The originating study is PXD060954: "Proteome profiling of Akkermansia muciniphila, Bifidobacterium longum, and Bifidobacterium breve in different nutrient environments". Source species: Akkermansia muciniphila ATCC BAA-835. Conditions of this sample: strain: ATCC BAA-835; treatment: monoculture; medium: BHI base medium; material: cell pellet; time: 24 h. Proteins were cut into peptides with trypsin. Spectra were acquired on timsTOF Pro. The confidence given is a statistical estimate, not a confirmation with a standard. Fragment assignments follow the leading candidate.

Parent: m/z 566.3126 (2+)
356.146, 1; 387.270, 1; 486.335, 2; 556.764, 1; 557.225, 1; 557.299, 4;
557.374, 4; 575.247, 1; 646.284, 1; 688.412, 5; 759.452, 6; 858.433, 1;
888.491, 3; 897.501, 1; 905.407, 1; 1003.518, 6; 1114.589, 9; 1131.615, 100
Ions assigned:
387.270,y3
486.335,y4
557.374,y5
688.412,y6
759.452,y7
888.491,y8
1003.518,y9
575.247,b5
646.284,b6
858.433,b8
356.146,b3-NH3
557.299,precursor-H2O++
1131.615,precursor
Shortlist:
* KDEAMAVLVR - very strong, 99%
Modified residues: none | Elemental formula: C48H86N14O15S | Monoisotopic mass: 1130.6118 Da | From protein: General substrate transporter (Amuc_0419, B2UNE5) | Location: 228-237 | Organism: Akkermansia muciniphila | Order taken from the database: V9-R10